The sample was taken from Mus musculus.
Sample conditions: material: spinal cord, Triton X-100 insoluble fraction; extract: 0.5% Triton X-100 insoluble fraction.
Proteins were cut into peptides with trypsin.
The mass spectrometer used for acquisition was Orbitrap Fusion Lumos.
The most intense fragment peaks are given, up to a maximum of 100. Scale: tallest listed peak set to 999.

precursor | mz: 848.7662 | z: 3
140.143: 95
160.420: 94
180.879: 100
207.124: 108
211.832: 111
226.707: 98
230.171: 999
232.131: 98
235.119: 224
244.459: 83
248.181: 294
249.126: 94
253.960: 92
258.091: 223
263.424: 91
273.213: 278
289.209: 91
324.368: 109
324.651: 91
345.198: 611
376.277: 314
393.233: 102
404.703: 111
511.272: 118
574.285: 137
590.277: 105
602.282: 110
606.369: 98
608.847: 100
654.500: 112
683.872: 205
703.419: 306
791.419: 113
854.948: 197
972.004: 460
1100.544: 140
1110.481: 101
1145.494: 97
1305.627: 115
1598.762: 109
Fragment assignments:
376.277  y1 +K(tmt)
606.369  y3 +TE
703.419  y4 +P
683.872  y9++
854.948  y12++ +QVD
972.004  y14++ +PH
1100.544  y16++ +PC(cam)
345.198  b1 +(tmt)-D
602.282  b3 +PC(cam)
574.285  a3
230.171  cleaved tag
Candidates, best first:
  (tmt)-DPC(cam)PHQVDC(cam)FLSRPTEK(tmt), 90%
Mods: a TMT 6/10/11-plex tag on the N-terminus, carbamidomethylation on C3, carbamidomethylation on C9 and a TMT 6/10/11-plex tag on K17; Calculated monoisotopic mass: 2543.2667 Da; Share of listed intensity explained: 50%; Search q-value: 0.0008; Organism: Mus musculus; Measured neutral mass: 2543.277 Da; Order not fixed by the main ion series: P2-C3, P4-H5, Q6-D8, C9-R13, T15-E16